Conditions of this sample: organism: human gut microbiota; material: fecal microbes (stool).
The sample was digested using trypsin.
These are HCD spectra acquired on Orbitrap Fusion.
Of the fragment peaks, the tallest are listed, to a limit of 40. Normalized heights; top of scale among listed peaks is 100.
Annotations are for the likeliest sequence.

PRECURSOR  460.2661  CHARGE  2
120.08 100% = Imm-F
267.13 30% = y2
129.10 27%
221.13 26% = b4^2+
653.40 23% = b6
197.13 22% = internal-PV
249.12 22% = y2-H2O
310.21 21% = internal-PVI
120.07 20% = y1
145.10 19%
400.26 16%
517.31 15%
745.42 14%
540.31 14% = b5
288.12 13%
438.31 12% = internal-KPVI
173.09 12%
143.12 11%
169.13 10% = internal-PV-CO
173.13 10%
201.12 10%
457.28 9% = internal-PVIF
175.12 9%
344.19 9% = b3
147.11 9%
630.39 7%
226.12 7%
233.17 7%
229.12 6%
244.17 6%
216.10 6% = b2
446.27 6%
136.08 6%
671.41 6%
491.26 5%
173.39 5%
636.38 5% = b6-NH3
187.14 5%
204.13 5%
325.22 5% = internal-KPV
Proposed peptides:
1. TNKPVIFT | 99%
Modifications: none; Chemical formula: C43H70N10O12; Precursor mass error: +0.2 ppm; Bonds covered: 6 of 7; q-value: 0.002; Observed mass: 918.518 Da; Cleavage: one end was not made by the enzyme